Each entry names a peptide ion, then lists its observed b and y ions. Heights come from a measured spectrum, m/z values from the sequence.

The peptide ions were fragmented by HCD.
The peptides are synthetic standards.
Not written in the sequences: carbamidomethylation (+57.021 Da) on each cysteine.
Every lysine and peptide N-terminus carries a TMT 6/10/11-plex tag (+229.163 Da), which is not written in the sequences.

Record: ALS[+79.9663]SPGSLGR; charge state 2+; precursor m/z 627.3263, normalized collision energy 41
301.207: 100.0 (b1+); 175.119: 75.0 (y1+); 586.331: 41.0 (y6+); 414.291: 37.0 (b2+); 673.363: 21.0 (y7+); 232.140: 19.0 (y2+)
337.185: 11.0 (y7++); 345.224: 11.0 (y3+); 432.257: 9.0 (y4+); 489.278: 7.0 (y5+)

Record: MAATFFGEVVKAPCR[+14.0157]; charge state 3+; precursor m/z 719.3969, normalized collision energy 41
604.333: 100.0 (b4+); 361.211: 91.0 (b1+); 189.135: 78.0 (y1+); 503.285: 76.0 (b3+); 432.248: 73.0 (b2+); 751.401: 65.0 (b5+)
517.255: 50.0 (y4+); 446.218: 47.0 (y3+); 1084.533: 45.0 (b8+); 898.469: 35.0 (b6+); 1258.714: 30.0 (y9+); 973.581: 27.0 (y6+)
874.513: 26.0 (y5+); 820.468: 24.0 (b11++); 955.491: 24.0 (b7+); 536.829: 23.0 (y7++); 703.395: 23.0 (y10++); 629.861: 17.0 (y9++)
487.294: 16.0 (y6++); 776.929: 14.0 (y11++); 1183.602: 14.0 (b9+); 1405.782: 14.0 (y10+); 855.986: 13.0 (b12++); 1072.650: 13.0 (y7+)
862.971: 12.0 (y13++); 437.760: 9.0 (y5++); 349.165: 7.0 (y2+); 827.453: 7.0 (y12++)

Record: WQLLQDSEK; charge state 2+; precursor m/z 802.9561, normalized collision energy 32
592.350: 100.0 (y3+); 1013.562: 74.0 (b6+); 544.308: 70.0 (b2+); 948.520: 58.0 (y6+); 416.250: 54.0 (b1+); 657.392: 53.0 (b3+)
770.476: 47.0 (b4+); 835.436: 46.0 (y5+); 376.276: 42.0 (y1+); 1061.604: 38.0 (y7+); 1189.663: 34.0 (y8+); 707.377: 33.0 (y4+)
898.535: 26.0 (b5+); 1229.636: 19.0 (b8+); 505.318: 12.0 (y2+); 1100.594: 6.0 (b7+)